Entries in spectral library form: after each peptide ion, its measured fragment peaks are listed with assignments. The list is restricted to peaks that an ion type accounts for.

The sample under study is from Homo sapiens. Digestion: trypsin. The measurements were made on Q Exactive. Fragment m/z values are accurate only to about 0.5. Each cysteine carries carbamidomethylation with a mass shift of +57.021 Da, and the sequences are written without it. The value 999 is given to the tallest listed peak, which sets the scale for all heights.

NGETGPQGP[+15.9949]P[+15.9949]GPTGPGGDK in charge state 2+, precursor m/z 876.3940
[283.3,21] "b3-H2O"
[319.4,24] "y3"
[402.3,30] "b4"
[442.3,47] "b5-NH3"
[473.3,116] "y5"
[506.5,42] "y11++"
[530.4,131] "y6"
[631.4,42] "y7"
[647.5,226] "y14++"
[675.9,151] "y15++"
[684.4,32] "b7"
[723.4,133] "b8-H2O"
[726.4,231] "y16++"
[728.4,94] "y8"
[741.4,48] "b8"
[785.6,140] "y9"
[898.4,141] "y10"
[993.6,130] "y11-H2O"
[1006.5,26] "b11-H2O"
[1011.5,999] "y11"
[1050.6,84] "y12-H2O"
[1068.6,986] "y12"
[1204.6,55] "b13-H2O"
[1222.7,72] "b13"
[1261.6,57] "b14-H2O"
[1279.6,68] "b14"
[1293.6,267] "y14"
[1350.7,206] "y15"
[1415.8,26] "b16-H2O"
[1451.8,64] "y16"
[1605.8,62] "b18"
Confidence in the match: 90%